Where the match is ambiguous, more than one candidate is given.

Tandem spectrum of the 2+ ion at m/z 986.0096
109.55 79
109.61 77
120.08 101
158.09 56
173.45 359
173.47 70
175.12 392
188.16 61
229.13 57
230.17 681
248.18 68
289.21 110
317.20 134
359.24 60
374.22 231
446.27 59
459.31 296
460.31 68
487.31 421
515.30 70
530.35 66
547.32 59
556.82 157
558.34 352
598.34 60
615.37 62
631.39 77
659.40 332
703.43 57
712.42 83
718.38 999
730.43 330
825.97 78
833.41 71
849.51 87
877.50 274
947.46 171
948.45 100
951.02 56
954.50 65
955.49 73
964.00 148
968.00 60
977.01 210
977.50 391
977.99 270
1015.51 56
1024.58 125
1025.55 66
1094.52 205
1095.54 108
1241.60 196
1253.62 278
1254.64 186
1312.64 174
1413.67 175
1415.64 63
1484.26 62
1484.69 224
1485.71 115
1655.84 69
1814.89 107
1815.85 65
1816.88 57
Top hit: (tmt)-SGLATAFFNDGNTSLAR
Certainty: 0.99
Molecular formula: C83[13C]4H136N23[15N]O28; Calculated mass: 1970.0060 Da; Intensity explained: 71%; Cleavages seen: 14 of 16; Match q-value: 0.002
What each peak is: 120.08 = imm F | 158.09 = y1-NH3 | 175.12 = y1 | 229.13 = y2-NH3 | 230.17 = cleaved tag | 289.21 = a1 | 317.20 = b1 | 359.24 = y3 | 374.22 = b2 | 446.27 = y4 | 459.31 = a3 | 487.31 = b3 | 530.35 = a4 | 547.32 = y5 | 558.34 = b4 | 659.40 = b5 | 712.42 = b6-H2O | 718.38 = y7 | 730.43 = b6 | 833.41 = y8 | 849.51 = a7 | 877.50 = b7 | 947.46 = y9 | 977.01 = precursor-H2O(2+) | 977.50 = precursor-NH3(2+) | 1024.58 = b8 | 1094.52 = y10 | 1241.60 = y11 | 1253.62 = b10 | 1312.64 = y12 | 1413.67 = y13 | 1484.69 = y14

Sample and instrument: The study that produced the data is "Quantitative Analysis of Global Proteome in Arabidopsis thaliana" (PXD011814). Sample organism: Arabidopsis thaliana. Experimental condition: material: seedling. The proteins were cleaved with trypsin. For these measurements the instrument was Q Exactive and fragmentation was done by HCD.